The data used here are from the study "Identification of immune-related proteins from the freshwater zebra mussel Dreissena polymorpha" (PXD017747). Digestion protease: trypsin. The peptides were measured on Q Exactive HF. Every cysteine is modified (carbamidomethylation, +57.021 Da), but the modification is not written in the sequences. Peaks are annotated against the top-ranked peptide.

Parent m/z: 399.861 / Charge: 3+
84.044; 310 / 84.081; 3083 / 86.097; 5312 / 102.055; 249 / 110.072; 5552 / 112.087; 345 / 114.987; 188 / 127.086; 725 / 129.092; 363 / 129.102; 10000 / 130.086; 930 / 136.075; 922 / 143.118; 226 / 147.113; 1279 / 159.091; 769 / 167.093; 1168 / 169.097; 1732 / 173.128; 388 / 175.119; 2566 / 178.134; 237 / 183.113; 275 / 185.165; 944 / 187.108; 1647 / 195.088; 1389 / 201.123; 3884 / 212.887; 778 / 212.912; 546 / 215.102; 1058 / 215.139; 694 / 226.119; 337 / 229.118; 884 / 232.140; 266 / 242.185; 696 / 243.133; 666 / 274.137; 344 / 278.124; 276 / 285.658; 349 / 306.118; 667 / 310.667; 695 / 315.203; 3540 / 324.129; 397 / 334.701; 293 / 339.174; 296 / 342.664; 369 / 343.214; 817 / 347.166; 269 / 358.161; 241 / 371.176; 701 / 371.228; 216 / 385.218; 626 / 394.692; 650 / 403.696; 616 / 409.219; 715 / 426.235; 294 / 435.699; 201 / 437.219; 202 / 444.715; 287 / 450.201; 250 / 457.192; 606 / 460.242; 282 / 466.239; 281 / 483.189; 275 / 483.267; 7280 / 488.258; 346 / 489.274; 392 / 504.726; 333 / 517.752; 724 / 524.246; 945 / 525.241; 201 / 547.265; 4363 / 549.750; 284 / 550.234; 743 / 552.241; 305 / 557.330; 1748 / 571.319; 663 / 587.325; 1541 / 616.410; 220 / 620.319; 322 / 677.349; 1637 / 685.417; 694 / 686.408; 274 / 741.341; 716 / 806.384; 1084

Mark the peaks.
y1 at 175.119 | y4 at 547.265 | y4^2 at 274.137 | y5^2 at 342.664 | y6 at 741.341 | y6^2 at 371.176 | y7^2 at 435.699 | y9^2 at 549.750 | b2 at 215.102 | y4-CH4SO at 483.267 | y5-CH4SO^2 at 310.667 | y6-CH4SO at 677.349 | y6-CH4SO^2 at 339.174 | y7-CH4SO at 806.384 | y7-CH4SO^2 at 403.696 | y9-CH4SO^2 at 517.752 | a2 at 187.108 | internal EGH-H2O at 306.118 | internal EGH at 324.129 | internal DLE at 358.161 | E-H2O immonium at 84.044 | L/I immonium at 86.097 | E immonium at 102.055 | H immonium at 110.072 | R-NH3 immonium at 112.087

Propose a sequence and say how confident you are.
VDLEGHPQM[+15.9949]R, 0.99